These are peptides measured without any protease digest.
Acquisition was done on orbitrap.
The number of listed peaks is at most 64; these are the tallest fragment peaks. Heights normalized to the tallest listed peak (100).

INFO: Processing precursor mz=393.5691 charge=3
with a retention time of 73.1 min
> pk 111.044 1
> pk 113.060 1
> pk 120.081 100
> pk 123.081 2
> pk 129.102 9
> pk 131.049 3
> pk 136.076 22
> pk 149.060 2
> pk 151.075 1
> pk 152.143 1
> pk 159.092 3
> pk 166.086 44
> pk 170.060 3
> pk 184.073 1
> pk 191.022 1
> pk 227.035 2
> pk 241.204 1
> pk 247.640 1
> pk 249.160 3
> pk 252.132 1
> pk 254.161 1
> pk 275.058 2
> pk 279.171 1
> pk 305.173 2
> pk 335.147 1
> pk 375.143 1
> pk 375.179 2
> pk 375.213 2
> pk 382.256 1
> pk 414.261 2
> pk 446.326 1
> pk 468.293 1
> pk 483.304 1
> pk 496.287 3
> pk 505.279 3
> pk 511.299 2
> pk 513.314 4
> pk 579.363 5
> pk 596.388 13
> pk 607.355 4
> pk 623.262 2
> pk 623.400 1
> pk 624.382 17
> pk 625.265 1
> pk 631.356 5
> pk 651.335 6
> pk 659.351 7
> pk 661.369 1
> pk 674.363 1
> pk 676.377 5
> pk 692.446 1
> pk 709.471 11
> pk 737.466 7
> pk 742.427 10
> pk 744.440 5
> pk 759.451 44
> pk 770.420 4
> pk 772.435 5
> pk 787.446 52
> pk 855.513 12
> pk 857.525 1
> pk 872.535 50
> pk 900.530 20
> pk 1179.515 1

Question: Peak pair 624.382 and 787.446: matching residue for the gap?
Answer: Measured gap 163.064 versus residue mass 163.063: a match to tyrosine (Y).

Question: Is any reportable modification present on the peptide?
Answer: Modifications to report: none.

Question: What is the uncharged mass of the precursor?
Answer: 1177.685 Da, calculated as (m/z − 1.00728) × 3.

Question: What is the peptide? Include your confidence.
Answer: KPRELYLLF
Confidence in the match: 99%

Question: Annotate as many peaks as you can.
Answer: 120.08 = immonium F, 136.08 = immonium Y, 166.09 = y1, 247.64 = b4-NH3++, 254.16 = PR internal, 279.17 = y2, 382.26 = b3, 483.30 = a4, 496.29 = PREL internal, 511.30 = b4, 596.39 = a5, 607.36 = b5-NH3, 624.38 = b5, 659.35 = PRELY internal, 759.45 = a6, 770.42 = b6-NH3, 772.44 = PRELYL internal, 787.45 = b6, 872.54 = a7, 900.53 = b7

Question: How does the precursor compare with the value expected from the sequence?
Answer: Error -0.4 ppm vs. calculated m/z 393.5693.

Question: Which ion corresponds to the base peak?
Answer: Ion immonium F is the peak at m/z 120.081: the immonium ion of phenylalanine.